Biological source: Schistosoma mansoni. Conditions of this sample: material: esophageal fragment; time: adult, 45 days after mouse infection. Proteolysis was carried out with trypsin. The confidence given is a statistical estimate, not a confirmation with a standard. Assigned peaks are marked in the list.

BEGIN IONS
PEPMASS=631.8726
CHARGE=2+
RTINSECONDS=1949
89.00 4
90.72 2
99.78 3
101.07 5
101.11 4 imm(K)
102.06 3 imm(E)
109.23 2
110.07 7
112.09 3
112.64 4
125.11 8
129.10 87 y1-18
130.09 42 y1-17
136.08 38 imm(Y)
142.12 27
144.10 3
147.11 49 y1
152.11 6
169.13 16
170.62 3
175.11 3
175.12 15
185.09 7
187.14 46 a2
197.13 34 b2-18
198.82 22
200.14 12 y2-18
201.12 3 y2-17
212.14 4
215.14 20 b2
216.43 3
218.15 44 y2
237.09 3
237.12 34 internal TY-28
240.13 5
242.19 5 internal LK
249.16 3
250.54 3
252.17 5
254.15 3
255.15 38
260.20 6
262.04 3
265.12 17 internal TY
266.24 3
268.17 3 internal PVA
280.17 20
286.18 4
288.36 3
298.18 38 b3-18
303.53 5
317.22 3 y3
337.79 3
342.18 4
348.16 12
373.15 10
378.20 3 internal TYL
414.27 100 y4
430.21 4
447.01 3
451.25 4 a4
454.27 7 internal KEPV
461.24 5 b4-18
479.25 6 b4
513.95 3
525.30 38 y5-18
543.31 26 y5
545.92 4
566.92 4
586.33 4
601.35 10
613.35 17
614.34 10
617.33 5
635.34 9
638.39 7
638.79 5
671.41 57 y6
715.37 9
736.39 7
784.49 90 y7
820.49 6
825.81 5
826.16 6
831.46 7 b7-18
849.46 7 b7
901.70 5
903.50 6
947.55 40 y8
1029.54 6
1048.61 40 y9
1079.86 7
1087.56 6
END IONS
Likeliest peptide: LTTYLKEPVAK
Conf.: 99%
Molecular formula: C59H99N13O17 | Theoretical neutral mass: 1261.7282 Da | Error: +1.9 ppm | Explained intensity: 68% | Bond coverage: 9 of 10 | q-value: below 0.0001 | Source protein: Protein quiver (G4VKC4) | Protein positions: 90-100 | Organism: Schistosoma mansoni | Order not shown by the fragments: L1-T2